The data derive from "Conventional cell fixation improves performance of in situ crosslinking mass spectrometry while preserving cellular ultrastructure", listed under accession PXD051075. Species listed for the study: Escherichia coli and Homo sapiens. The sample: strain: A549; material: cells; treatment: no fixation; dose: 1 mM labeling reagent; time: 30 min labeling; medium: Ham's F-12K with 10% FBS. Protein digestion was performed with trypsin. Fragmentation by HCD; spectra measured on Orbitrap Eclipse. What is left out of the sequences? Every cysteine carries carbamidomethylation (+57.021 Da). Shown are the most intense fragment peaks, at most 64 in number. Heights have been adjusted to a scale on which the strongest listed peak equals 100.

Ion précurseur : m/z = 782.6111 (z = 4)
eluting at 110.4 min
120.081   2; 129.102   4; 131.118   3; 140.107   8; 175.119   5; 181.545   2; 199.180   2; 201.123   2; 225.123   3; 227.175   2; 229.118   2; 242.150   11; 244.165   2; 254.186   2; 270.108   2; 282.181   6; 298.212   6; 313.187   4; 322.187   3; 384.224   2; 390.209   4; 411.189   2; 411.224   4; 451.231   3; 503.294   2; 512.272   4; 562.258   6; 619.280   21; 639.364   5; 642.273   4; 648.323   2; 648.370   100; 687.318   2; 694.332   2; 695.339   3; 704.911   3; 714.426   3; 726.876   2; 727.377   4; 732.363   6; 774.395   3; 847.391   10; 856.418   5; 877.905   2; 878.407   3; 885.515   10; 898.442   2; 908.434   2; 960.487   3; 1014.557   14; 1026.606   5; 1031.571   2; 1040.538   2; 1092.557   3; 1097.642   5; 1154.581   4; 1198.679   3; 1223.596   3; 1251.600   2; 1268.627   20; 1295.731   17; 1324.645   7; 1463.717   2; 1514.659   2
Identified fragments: 175.119: y1 +R; 390.209: y4 +SAG; 562.258: y6 +GD; 619.280: y7 +G; 732.363: y8 +L; 847.391: y9 +D; 687.318: y15^2+; 242.150: b2 +LQ; 313.187: b3 +A; 384.224: b4 +A; 877.905: b17^2+; 225.123: b2-NH3; 270.108: int PGN[+0.9840]; 878.407: b17^2+ M+1
Best hit: LQAALDDEEAGGRPAMEPGN[+0.9840]GSLDLGGDSAGR
Probability correct: 0.40
Alternatives: something else [0.60]